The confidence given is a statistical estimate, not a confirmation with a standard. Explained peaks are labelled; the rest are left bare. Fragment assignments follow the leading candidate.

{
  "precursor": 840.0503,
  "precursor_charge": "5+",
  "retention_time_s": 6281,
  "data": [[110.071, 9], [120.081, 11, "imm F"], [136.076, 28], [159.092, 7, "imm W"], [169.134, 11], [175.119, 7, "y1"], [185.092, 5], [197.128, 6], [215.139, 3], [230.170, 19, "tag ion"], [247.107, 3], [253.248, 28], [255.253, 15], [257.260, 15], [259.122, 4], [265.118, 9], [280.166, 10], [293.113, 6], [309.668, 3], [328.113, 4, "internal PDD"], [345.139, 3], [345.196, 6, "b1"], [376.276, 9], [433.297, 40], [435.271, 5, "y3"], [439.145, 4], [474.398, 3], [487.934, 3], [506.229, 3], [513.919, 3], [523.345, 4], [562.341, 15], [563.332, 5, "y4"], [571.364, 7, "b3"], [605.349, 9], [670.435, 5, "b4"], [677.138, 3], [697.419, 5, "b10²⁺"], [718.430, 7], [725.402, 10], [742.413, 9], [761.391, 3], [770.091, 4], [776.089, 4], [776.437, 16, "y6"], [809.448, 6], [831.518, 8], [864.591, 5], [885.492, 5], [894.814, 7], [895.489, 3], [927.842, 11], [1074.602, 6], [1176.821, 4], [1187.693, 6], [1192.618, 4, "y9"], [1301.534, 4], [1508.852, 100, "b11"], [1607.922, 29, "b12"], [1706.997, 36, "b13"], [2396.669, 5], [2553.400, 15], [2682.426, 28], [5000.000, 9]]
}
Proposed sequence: (+229.16)-DLLVPLRDLEDVVITPSPVTFPDDQETWNVQLFR, probable
Modified residues: a TMT 6/10/11-plex tag on the N-terminus
Molecular formula: C189[13C]4H300N45[15N]O58
Error: +2.5 ppm
Matched intensity: 39%
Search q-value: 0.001
Protein's organism: Pisum sativum
Measured neutral mass: 4195.215 Da
Order taken from the database: P5-E10, I14-Q25, E26-W28, N29-V30, L32-F33

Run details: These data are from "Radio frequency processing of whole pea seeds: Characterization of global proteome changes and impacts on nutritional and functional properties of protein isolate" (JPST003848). Sample from Lathyrus oleraceus subsp. oleraceus. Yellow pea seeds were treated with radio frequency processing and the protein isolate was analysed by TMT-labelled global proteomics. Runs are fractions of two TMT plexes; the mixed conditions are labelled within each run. Experimental condition: material: seed protein isolate. The peptides come from proteins digested with trypsin. The data come from Q Exactive.